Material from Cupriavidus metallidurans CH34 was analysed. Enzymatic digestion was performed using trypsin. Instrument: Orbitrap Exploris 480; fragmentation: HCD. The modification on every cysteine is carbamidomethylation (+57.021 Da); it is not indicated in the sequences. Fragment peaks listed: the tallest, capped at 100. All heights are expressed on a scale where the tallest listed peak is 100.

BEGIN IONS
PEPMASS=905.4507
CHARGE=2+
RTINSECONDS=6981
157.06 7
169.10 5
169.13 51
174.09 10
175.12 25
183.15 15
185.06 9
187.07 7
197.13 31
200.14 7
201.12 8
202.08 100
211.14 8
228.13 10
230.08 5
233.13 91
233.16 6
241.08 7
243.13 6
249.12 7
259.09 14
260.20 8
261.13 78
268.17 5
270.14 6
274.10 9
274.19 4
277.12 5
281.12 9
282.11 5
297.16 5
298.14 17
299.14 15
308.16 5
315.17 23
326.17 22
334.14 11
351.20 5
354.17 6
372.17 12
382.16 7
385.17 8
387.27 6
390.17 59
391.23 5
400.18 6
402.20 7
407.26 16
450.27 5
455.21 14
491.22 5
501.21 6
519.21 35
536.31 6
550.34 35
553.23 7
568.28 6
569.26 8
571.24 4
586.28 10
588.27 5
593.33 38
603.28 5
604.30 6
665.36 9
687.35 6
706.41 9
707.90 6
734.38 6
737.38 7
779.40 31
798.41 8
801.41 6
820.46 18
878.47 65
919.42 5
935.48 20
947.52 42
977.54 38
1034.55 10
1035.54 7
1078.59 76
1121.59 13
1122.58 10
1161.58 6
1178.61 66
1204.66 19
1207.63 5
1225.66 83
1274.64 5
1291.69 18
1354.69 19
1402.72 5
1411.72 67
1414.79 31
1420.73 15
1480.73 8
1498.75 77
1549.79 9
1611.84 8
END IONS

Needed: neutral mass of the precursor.
The m/z less the proton mass (1.00728), all multiplied by 2, is 1808.887 Da.

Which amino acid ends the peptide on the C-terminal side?
K = lysine.

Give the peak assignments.
y2 +IK = 260.20; y3 +F = 407.26; y4 +E = 536.31; y5 +G = 593.33; y6 +I = 706.41; y7 +N = 820.46; y8 +D = 935.48; y9 +V = 1034.55; y11 +GS = 1178.61; y12 +I = 1291.69; y13 +E = 1420.73; b2 +M[Oxidation]L = 261.13; b3 +E = 390.17; b4 +E = 519.21; y11-NH3 = 1161.58; y13-H2O = 1402.72; b2-CH4SO = 197.13; b3-CH4SO = 326.17; b4-H2O = 501.21; a2 = 233.13; a4 = 491.22; internal GEF = 334.14

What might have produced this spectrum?
1) M[Oxidation]LEEIGSVDNIGEFIK (99%)

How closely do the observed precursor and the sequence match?
That is an error of +0.1 ppm, since the calculated m/z is 905.4506.

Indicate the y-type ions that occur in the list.
y2, y3, y4, y5, y6, y7, y8, y9, y11, y12 and y13.

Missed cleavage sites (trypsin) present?
No missed cleavages.

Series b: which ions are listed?
b2, b3 and b4.